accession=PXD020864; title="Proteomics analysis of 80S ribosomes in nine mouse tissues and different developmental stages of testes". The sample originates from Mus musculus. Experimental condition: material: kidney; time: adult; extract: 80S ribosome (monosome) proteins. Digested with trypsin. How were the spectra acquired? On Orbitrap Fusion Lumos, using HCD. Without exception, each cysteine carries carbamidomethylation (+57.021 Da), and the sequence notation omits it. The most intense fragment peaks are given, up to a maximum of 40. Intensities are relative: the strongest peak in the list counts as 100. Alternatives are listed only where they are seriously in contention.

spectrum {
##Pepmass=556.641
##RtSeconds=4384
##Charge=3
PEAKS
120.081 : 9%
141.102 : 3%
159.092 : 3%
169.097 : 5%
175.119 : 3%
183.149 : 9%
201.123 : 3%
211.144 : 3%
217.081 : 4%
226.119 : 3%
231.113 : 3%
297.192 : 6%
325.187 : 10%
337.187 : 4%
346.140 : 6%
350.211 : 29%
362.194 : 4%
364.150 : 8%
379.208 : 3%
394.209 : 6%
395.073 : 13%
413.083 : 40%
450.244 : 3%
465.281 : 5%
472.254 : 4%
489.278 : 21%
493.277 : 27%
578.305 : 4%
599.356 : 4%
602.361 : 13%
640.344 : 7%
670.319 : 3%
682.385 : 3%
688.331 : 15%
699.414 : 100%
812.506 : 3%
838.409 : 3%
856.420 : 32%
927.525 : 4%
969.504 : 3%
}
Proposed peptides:
* PAPAGVFTDIPISNIR (near certain)
Elemental formula: C76H122N20O22 | Bonds covered: 11 of 15 | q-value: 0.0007 | From protein: Dihydrolipoyllysine-residue acetyltransferase component of pyruvate dehydrogenase complex, mitochondrial (Dlat, Q8BMF4) | Protein positions: 409-424 | Observed mass: 1666.901 Da | Order not fixed by the main ion series: P1-A2, P3-A4, S13-I15
Matched peaks:
imm. F	120.081
a2+	141.102
b2+	169.097
y1+	175.119
int. IP-CO	183.149
int. IS	201.123
int. IP	211.144
int. TD	217.081
int. PAG	226.119
int. PAGV	325.187
b4+	337.187
int. FTD-H2O	346.140
y6++	350.211
int. FTD	364.150
b5+	394.209
a6+	465.281
y4-NH3+	472.254
y4+	489.278
b6+	493.277
y5+	602.361
b7+	640.344
y6-NH3+	682.385
y6+	699.414
y7+	812.506
b9-H2O+	838.409
b9+	856.420
y8+	927.525
b10+	969.504